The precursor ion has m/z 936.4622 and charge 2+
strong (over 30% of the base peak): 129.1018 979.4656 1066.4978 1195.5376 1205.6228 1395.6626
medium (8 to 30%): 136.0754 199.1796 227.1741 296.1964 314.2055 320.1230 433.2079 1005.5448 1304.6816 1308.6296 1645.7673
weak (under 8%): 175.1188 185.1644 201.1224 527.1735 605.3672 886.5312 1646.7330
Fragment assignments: y9 (1066.50) | y8 (979.47) | y10 (1195.54) | y12 (1395.66) | y11 (1308.63) | b2 (227.17) | a2 (199.18) | b3-18 (296.20) | b3 (314.21) | imm. Y (136.08) | y14 (1645.77) | y1 (175.12) | internal LS (201.12)
Top hit: LLSYSLESPEASLFC[Carbamidomethyl]R
Assignment confidence: 0.99
Competing matches: none
Mods: carbamidomethylation on C15
Cleavages seen: 8 of 15
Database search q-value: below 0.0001
Protein match: UDP-N-acetylmuramoyl-L-alanyl-D-glutamate--2,6-diaminopimelate ligase (murE, Q88N81)
Protein's organism: Pseudomonas putida
Measured neutral mass: 1870.910 Da
Order not shown by the fragments: P9-C15

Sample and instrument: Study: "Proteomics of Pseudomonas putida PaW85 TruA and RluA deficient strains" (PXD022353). Organism(s): Pseudomonas putida KT2440. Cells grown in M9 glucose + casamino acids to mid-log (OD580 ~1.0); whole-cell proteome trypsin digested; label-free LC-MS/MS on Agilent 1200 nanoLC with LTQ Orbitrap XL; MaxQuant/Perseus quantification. Sample details: strain: PaW85 (KT2440 isogenic); material: whole cells; genotype: rluA deletion; medium: M9 glucose + casamino acids; time: mid-log phase. Cleavage enzyme: trypsin. Spectra from LTQ Orbitrap XL.